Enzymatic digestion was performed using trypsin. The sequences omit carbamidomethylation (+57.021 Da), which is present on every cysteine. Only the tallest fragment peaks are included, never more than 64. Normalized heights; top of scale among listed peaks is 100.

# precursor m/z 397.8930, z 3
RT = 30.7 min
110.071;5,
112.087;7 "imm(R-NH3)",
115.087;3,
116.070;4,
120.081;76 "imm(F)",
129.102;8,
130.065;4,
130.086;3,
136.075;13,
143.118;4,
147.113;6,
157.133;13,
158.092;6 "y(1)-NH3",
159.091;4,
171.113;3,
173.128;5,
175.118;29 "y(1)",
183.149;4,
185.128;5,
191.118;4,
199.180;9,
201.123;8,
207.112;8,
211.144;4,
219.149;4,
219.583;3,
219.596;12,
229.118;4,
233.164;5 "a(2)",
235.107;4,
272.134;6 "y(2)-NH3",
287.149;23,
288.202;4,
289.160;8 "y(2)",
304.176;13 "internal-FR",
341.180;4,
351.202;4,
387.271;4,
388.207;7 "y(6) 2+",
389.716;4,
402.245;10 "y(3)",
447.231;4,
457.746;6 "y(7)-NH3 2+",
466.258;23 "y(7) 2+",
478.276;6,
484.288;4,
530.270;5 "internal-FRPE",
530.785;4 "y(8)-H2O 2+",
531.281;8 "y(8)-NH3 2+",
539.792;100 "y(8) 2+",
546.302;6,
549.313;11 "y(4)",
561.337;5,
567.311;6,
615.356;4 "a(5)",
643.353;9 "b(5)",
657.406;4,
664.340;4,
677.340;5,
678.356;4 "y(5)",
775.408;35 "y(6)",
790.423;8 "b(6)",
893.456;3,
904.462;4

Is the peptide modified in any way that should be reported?
No reportable modification.

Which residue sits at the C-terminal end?
The residue is arginine (R).

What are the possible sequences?
- LFRPEFLNR: 99%

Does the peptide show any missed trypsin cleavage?
Missed cleavages: none.

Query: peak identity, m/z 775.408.
Identity of m/z 775.408: y(6) - the last 6 residues (PEFLNR), charge 1+.

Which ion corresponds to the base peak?
That peak, m/z 539.792, is y(8) 2+: the last 8 residues (FRPEFLNR), charge 2+.